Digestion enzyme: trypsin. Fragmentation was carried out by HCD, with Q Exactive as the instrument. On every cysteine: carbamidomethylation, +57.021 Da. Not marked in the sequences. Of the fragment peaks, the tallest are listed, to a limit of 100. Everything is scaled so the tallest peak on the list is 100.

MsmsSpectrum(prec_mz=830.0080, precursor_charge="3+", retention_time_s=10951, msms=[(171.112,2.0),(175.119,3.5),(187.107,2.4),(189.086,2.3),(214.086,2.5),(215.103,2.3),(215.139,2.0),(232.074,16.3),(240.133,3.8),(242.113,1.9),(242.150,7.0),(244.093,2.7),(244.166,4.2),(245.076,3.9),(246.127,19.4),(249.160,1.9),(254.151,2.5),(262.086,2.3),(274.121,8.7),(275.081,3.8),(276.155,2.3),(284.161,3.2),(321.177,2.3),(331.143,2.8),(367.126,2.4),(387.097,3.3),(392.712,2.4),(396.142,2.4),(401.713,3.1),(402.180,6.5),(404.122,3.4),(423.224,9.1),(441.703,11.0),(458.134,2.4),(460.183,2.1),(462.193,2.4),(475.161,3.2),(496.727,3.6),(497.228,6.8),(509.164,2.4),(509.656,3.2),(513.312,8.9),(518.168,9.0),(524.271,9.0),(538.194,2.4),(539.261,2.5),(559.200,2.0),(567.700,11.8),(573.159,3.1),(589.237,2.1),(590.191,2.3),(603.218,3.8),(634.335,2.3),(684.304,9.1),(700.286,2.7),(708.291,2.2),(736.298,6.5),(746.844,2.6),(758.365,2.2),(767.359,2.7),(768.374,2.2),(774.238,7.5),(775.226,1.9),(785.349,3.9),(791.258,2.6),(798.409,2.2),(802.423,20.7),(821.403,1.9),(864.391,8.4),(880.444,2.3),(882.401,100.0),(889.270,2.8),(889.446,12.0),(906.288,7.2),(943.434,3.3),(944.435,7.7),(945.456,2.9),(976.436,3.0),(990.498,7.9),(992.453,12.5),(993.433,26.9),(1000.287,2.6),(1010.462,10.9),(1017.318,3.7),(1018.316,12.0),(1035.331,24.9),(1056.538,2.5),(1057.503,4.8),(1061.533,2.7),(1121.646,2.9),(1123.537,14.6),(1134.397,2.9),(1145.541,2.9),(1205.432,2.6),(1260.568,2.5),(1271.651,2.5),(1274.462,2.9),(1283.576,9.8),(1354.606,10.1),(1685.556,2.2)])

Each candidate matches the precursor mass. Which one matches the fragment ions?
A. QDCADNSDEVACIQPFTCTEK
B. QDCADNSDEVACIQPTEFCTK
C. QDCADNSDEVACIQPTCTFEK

C, namely QDCADNSDEVACIQPTCTFEK.

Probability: 0.99
Fragment assignments: 276.155 [y(2) +EK], 423.224 [y(3) +F], 524.271 [y(4) +T], 684.304 [y(5) +C], 785.349 [y(6) +T], 882.401 [y(7) +P], 441.703 [y(7)^2], 1010.462 [y(8) +Q], 1123.537 [y(9) +I], 1283.576 [y(10) +C], 1354.606 [y(11) +A], 244.093 [b(2) +QD], 404.122 [b(3) +C], 475.161 [b(4) +A], 590.191 [b(5) +D], 791.258 [b(7) +NS], 906.288 [b(8) +D], 1035.331 [b(9) +E], 1134.397 [b(10) +V], 1205.432 [b(11) +A], 864.391 [y(7)-18], 992.453 [y(8)-18], 993.433 [y(8)-17], 496.727 [y(8)-18^2], 387.097 [b(3)-17], 458.134 [b(4)-17], 573.159 [b(5)-17], 774.238 [b(7)-17], 889.270 [b(8)-17], 1017.318 [b(9)-18], 1018.316 [b(9)-17], 171.112 [internal-VA], 232.074 [internal-CA], 242.150 [internal-IQ], 245.076 [internal-DE], 246.127 [internal-CI-28], 262.086 [internal-TC], 274.121 [internal-CI], 331.143 [internal-VAC], 402.180 [internal-CIQ], 460.183 [internal-EVAC], 538.194 [internal-CTFE], 736.298 [internal-PTCTFE]